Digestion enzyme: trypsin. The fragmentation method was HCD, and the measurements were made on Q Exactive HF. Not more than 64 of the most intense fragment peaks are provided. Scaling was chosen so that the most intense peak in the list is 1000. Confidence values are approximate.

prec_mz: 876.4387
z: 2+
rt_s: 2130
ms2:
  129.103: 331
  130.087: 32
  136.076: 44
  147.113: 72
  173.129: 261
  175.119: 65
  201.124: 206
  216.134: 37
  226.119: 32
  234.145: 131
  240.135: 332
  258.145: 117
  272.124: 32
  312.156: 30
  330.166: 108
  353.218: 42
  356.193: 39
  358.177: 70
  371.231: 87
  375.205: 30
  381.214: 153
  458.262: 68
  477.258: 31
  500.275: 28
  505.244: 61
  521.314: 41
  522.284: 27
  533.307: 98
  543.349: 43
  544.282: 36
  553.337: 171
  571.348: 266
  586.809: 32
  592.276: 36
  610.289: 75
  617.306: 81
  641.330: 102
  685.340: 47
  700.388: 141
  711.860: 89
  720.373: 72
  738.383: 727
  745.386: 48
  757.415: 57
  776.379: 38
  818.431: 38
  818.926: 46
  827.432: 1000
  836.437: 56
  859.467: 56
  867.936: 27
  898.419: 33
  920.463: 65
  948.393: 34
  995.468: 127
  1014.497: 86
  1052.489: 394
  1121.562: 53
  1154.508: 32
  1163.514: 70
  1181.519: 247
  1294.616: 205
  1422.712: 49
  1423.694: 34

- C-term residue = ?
  K (lysine).

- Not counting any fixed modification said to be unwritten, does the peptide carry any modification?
  Yep: carbamidomethylation on C9.

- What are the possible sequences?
  * SLEKLEGPC(+57.02)PPYFSK (prob. 0.99)

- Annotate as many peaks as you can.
  129.10  y1-H2O
130.09  y1-NH3
136.08  Y immonium
147.11  y1
173.13  a2
201.12  b2
216.13  y2-H2O
234.15  y2
240.14  int(EK-H2O)
258.15  int(EK)
312.16  b3-H2O
330.17  b3
353.22  int(LEK-H2O)
358.18  int(PPY)
371.23  int(LEK)
381.21  y3
458.26  b4
500.28  int(EKLE)
505.24  int(PPYF)
543.35  a5
544.28  y4
553.34  b5-H2O
571.35  b5
592.28  int(PPYFS)
641.33  y5
700.39  b6
711.86  y12 2+
720.37  y6-H2O
738.38  y6
757.42  b7
776.38  y13 2+
898.42  y7
995.47  y8
1014.50  b9
1052.49  y9
1163.51  y10-H2O
1294.62  y11
1422.71  y12

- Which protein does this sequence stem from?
  Titin (A0A8D0P1X1), residues 3682 to 3696 (other genes whose proteins hold it: 17).

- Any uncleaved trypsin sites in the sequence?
  Number missed: 1, directly after K4.